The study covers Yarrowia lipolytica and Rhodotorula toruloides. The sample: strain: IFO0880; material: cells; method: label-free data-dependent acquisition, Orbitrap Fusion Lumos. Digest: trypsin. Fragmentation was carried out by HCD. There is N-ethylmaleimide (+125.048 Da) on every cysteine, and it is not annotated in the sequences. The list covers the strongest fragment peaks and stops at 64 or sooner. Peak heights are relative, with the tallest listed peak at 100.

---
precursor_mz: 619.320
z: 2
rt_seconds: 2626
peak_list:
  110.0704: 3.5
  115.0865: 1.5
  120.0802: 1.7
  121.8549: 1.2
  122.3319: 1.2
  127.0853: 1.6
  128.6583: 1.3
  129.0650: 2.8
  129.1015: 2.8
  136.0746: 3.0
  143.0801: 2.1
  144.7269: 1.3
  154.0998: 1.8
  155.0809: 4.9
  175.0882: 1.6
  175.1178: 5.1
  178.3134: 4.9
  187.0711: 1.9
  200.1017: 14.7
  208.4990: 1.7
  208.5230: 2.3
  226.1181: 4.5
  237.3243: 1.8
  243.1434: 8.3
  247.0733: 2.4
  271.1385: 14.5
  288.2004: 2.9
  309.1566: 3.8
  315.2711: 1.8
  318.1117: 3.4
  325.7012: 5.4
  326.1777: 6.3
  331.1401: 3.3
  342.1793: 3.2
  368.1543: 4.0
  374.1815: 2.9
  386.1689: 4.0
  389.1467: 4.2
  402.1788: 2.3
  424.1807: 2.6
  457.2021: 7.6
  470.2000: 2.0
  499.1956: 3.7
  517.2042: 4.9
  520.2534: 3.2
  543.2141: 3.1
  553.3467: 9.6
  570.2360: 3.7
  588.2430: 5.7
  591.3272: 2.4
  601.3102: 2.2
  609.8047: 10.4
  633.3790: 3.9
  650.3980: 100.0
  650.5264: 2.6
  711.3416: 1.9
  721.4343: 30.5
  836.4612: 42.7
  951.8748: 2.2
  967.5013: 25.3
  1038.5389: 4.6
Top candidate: GAAAMDAPPPALR
Estimated probability: 99%
Modifications: none | Chemical formula: C53H88N16O16S | Calculated monoisotopic mass: 1236.6285 Da | Share of listed intensity explained: 74% | Bonds covered: 9 of 12 | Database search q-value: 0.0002
Marked peaks:
175.1178  y1 +R
288.2004  y2 +L
553.3467  y5 +PPA
650.3980  y6 +P
325.7012  y6²⁺
721.4343  y7 +A
836.4612  y8 +D
967.5013  y9 +M
1038.5389  y10 +A
129.0650  b2 +GA
200.1017  b3 +A
271.1385  b4 +A
402.1788  b5 +M
517.2042  b6 +D
588.2430  b7 +A
633.3790  y6-NH3
499.1956  b6-H2O
570.2360  b7-H2O
243.1434  a4
374.1815  a5
115.0865  internal-AA-CO
143.0801  internal-AA
187.0711  internal-DA
247.0733  internal-MD
318.1117  internal-AMD
389.1467  internal-AAMD